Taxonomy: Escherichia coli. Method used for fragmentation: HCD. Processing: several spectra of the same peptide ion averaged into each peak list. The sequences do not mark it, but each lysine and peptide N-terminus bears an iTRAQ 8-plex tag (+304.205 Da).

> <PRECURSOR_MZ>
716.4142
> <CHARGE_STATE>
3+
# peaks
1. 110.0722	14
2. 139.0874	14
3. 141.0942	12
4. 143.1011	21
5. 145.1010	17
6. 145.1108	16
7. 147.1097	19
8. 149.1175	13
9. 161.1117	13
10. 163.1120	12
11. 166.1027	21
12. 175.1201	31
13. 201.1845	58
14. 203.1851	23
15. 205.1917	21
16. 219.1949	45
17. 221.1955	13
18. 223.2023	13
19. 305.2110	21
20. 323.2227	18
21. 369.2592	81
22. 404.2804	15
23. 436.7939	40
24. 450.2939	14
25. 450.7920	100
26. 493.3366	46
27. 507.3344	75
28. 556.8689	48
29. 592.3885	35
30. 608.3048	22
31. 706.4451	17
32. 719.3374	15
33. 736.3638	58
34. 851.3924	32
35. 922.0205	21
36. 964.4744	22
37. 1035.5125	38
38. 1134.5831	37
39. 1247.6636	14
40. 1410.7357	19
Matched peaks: 175.1201 [y1+], 305.2110 [tag ion], 369.2592 [b1++], 450.7920 [b2++], 507.3344 [b3++], 556.8689 [b4++], 592.3885 [b5++], 608.3048 [y6+], 706.4451 [b7++], 719.3374 [y7-NH3+], 736.3638 [y7+], 851.3924 [y8+], 964.4744 [y9+], 1035.5125 [y10+], 1134.5831 [y11+], 1247.6636 [y12+], 1410.7357 [y13+]
Plausible peptides:
1) KYIVALDQGTTSSR (prob. 99%)
Modified residues: only the fixed ones | Monoisotopic mass: 2146.2207 Da | Share of listed intensity explained: 57%